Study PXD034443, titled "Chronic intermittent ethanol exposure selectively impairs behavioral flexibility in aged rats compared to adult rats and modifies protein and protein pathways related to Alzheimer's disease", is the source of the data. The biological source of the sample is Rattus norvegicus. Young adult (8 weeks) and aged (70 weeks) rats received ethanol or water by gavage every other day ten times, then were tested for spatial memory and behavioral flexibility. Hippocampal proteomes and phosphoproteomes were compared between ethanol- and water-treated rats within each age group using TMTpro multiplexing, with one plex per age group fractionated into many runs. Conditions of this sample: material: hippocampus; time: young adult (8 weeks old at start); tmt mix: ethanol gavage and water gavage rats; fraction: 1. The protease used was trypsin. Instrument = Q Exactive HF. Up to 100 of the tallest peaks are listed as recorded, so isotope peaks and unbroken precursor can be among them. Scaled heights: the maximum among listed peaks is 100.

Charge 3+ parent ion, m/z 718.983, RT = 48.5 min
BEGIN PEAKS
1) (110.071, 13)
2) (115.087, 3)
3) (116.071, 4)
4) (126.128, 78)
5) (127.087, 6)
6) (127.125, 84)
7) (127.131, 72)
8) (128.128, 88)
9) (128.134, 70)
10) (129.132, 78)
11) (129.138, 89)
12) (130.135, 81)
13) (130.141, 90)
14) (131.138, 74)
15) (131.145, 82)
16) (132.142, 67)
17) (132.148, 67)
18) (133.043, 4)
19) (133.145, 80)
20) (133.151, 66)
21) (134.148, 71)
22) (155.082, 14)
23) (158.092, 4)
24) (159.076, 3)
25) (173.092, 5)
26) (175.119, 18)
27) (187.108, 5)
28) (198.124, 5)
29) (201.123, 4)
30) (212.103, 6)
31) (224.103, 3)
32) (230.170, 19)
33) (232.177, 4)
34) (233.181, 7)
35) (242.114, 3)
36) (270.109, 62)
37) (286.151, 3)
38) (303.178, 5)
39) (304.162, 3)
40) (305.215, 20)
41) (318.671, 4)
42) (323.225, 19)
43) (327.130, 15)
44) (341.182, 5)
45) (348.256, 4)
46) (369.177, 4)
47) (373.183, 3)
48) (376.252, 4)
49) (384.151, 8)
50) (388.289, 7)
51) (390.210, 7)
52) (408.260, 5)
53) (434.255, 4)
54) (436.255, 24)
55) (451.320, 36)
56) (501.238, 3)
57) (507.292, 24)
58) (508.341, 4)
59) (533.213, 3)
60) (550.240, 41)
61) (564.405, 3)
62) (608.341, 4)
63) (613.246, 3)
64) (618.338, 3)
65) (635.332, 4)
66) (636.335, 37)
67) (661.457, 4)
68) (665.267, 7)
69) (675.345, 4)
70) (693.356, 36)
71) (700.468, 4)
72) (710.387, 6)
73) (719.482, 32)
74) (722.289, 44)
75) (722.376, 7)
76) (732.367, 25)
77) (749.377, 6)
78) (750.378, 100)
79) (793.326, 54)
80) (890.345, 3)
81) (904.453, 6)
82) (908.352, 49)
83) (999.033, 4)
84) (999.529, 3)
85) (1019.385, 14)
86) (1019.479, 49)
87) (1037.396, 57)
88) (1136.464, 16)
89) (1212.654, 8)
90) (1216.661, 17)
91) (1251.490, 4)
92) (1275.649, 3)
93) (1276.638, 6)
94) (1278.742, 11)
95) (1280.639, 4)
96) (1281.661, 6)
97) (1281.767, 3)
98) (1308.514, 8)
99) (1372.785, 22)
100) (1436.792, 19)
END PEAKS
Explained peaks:
175.119,y_1 +R
303.178,y_3 +GA
390.210,y_4 +S
550.240,y_5 +C(+57.02)
665.267,y_6 +D
722.289,y_7 +G
793.326,y_8 +A
908.352,y_9 +D
1037.396,y_10 +E
1136.464,y_11 +V
1251.490,y_12 +D
1308.514,y_13 +G
436.255,b_1 +(+304.21)-M
507.292,b_2 +A
636.335,b_3 +E
693.356,b_4 +G
750.378,b_5 +G
904.453,b_7 +PG
1019.479,b_8 +D
158.092,y_1-NH3
286.151,y_3-NH3
373.183,y_4-NH3
533.213,y_5-NH3
890.345,y_9-H2O
1019.385,y_10-H2O
675.345,b_4-H2O
732.367,b_5-H2O
408.260,a_1
608.341,a_3
127.087,int(GP-CO)
155.082,int(GP)
212.103,int(GGP)
270.109,int(PGD)
327.130,int(GPGD)
369.177,int(PGDV)
613.246,int(PGDVED)
133.043,Imm-C(cam)
305.215,tag ion
126.128,reporter ion
127.125,reporter ion
127.131,reporter ion
128.128,reporter ion
128.134,reporter ion
129.132,reporter ion
129.138,reporter ion
130.135,reporter ion
130.141,reporter ion
131.138,reporter ion
131.145,reporter ion
132.142,reporter ion
132.148,reporter ion
133.145,reporter ion
133.151,reporter ion
134.148,reporter ion
Putative peptide: (+304.21)-MAEGGPGDVEDAGDC(+57.02)SGAR (confidence 99%)
Modifications: a TMTpro tag on the N-terminus and carbamidomethylation on C15; Monoisotopic mass: 2153.9278 Da; Backbone bonds with an ion: 17 of 18; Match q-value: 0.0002; Taxon: Rattus norvegicus; Measured neutral mass: 2153.927 Da; Order taken from the database: G17-A18